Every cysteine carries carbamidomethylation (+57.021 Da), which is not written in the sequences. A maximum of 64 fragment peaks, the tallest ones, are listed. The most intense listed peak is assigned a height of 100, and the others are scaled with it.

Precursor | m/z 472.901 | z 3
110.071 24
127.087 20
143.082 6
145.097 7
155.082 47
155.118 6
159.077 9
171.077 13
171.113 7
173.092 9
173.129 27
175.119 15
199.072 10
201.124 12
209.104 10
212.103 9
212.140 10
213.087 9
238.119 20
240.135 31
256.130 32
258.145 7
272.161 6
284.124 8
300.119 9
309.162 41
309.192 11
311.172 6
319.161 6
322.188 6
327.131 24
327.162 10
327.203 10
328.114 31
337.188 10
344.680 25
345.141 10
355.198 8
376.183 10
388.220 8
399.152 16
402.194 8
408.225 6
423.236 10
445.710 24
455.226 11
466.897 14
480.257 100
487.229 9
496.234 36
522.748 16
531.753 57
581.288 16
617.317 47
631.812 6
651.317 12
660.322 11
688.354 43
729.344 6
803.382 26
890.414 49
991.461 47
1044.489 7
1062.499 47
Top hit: PGTVATSDAHGTFR (99%)
PTMs: none
Backbone bonds with an ion: 13 of 13
Protein match: Cartilage intermediate layer protein 2 (CILP2, Q8IUL8)
Peptide ends: one end was not made by the enzyme
Residues the ladder does not order: none
Assigned peaks: y1 (175.119); y2 (322.188); y3 (423.236); y4 (480.257); y5 (617.317); y5^2+ (309.162); y6 (688.354); y6^2+ (344.680); y7 (803.382); y7^2+ (402.194); y8 (890.414); y8^2+ (445.710); y9 (991.461); y9^2+ (496.234); y10 (1062.499); y10^2+ (531.753); y11^2+ (581.288); y12^2+ (631.812); y13^2+ (660.322); b2 (155.082); b3 (256.130); b4 (355.198); b8 (729.344); y9-H2O^2+ (487.229); y10-H2O (1044.489); y10-H2O^2+ (522.748); y13-H2O^2+ (651.317); b3-H2O (238.119); b4-H2O (337.188); b5-H2O (408.225); a2 (127.087); a4 (327.203); parent-H2O^3+ (466.897); AT-CO internal (145.097); GT internal (159.077); VA internal (171.113); AT internal (173.092); TV-CO internal (173.129); TV internal (201.124); AH internal (209.104); GTV-H2O internal (240.135); GTV internal (258.145); TVA internal (272.161); Imm-H (110.071)

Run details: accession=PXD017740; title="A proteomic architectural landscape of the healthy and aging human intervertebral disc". The sample is from Homo sapiens. Spatial proteomics of human lumbar intervertebral discs from a young and an aged cadaver, sampling 11 locations (outer and inner annulus fibrosus, nucleus pulposus and transition zone) across three disc levels to build a reference proteome and describe age-related changes. Conditions of this sample: material: intervertebral disc; extract: 4M guanidine hydrochloride extract, tryptic peptides; fraction: high pH reversed-phase fraction 2. Protein cleavage by trypsin. Mass spectrometer: Orbitrap Fusion Lumos. Fragmentation method: HCD.